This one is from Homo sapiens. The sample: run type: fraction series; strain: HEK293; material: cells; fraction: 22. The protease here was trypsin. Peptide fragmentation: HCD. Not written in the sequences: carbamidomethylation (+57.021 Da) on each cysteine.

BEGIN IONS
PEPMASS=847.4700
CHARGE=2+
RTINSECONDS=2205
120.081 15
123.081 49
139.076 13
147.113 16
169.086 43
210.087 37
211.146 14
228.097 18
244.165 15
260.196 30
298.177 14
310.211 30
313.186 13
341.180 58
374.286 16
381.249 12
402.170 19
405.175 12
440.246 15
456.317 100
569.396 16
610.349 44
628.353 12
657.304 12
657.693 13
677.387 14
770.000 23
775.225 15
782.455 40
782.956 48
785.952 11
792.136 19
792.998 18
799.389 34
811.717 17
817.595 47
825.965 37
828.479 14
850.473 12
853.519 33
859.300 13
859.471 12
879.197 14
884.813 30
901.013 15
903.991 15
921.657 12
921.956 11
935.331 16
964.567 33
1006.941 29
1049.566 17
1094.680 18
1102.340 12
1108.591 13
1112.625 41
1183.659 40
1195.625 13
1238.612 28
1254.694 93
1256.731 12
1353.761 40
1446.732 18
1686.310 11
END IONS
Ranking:
1. [Carbamyl]-SPLVAAMQHFLPVLK: strong
Modified residues: carbamylation on the N-terminus | Mass error: -7.7 ppm | Explained intensity: 49% | From protein: Importin-7 (IPO7, O95373) | Location: 168-182
Peaks accounted for: 120.081 immonium F; 147.113 y1; 210.087 b2-H2O; 228.097 b2; 260.196 y2; 310.211 int. PLV; 313.186 a3; 341.180 b3; 381.249 int. PLVA; 440.246 b4; 456.317 y4; 569.396 y5; 677.387 y12^2; 782.455 y14^2; 782.956 y14^2 isotope; 853.519 y7; 964.567 y8-NH3; 1112.625 y9; 1183.659 y10; 1238.612 b11; 1254.694 y11; 1353.761 y12